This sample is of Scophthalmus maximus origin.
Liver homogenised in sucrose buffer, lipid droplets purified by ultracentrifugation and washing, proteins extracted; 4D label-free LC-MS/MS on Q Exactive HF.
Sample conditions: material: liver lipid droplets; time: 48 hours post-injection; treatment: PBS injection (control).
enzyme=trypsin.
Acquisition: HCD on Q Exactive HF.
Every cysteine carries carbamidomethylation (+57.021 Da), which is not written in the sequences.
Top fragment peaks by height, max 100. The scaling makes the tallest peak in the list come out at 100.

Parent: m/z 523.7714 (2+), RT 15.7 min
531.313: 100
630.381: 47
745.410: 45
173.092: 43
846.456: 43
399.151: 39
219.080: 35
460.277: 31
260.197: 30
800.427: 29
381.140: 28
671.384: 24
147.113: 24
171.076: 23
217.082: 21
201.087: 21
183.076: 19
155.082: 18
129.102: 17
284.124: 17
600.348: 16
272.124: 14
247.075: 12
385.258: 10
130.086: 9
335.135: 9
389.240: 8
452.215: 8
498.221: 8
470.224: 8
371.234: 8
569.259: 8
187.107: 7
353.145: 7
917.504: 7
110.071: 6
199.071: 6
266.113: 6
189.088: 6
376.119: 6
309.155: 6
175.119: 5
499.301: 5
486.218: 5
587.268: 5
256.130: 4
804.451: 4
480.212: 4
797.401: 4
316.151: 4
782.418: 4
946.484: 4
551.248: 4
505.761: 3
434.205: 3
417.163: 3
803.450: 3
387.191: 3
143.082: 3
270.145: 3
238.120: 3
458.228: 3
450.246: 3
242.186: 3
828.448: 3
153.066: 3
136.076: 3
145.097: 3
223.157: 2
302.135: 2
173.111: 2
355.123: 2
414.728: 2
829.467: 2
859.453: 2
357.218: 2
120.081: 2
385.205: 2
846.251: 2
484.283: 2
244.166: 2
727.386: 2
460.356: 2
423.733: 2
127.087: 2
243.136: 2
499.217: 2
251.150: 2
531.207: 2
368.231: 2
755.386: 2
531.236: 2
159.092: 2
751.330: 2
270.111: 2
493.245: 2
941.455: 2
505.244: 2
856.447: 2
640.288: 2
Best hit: EATDVAAEIK
Confidence in the match: high, 99%
Mods: none; Formula: C44H75N11O18; Mass error: -0.9 ppm; Share of listed intensity explained: 60%; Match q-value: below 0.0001; Residues the ladder does not order: E1-A2
Ion assignments:
531.313 y5
630.381 y6
745.410 y7
173.092 a2
846.456 y8
399.151 b4-H2O
460.277 y4
260.197 y2
147.113 y1
217.082 internal-TD
201.087 b2
183.076 b2-H2O
129.102 y1-H2O
284.124 b3-H2O
272.124 internal-AAE
130.086 y1-NH3
389.240 y3
498.221 b5-H2O
569.259 b6-H2O
199.071 internal-TD-H2O
189.088 internal-TD-CO
587.268 b6
316.151 internal-TDV
417.163 b4
143.082 internal-AA
450.246 y9-H2O 2+
242.186 y2-H2O
828.448 y8-H2O
302.135 b3
414.728 y8-H2O 2+
423.733 y8 2+
243.136 internal-EI
640.288 b7-H2O
Probably co-isolated: DMEATNPIR, 2+, precursor 523.75. Ions: y1 175.119, b2 247.075, b3 376.119, y3 385.258, y4 499.301, y5 600.348, y6 671.384, y7 800.427